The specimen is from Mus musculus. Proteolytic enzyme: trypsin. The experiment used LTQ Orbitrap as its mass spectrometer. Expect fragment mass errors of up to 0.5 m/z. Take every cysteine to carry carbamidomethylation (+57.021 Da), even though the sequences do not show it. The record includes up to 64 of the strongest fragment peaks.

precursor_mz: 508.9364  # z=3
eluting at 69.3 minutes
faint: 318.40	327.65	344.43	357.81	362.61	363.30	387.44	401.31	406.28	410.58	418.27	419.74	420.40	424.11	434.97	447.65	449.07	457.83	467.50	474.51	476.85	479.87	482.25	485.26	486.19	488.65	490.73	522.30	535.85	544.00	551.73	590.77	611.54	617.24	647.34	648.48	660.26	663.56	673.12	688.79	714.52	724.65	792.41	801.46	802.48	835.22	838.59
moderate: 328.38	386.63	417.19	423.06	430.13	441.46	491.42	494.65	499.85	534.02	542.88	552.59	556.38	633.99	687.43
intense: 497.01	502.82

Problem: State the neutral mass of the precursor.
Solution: Multiplying (m/z − 1.00728) by 3 gives a neutral mass of 1523.787 Da.

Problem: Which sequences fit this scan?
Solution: AK[Label:13C(6)]FEELNMDLFR[Label:13C(6)], high

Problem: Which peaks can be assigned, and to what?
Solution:
y2: 328.38
y5 2+: 344.43
y6 2+: 401.31
b7 2+: 419.74
y3: 441.46
y7 2+: 457.83
b4: 482.25
b9-H2O 2+: 534.02
b9 2+: 542.88
y4: 556.38
b5: 611.54
b11 2+: 673.12
y5: 687.43
b6: 724.65
y6: 801.46
b7: 838.59

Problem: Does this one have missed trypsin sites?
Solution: The peptide contains none.

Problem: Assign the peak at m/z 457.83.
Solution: m/z 457.83: y7 2+, the last 7 residues (LNMDLFR), charge 2+.

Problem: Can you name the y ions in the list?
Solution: y2, y3, y4, y5, y6 and y7.

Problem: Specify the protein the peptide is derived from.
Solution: Endoplasmic reticulum chaperone BiP (Hspa5, P20029), residues 326 to 337.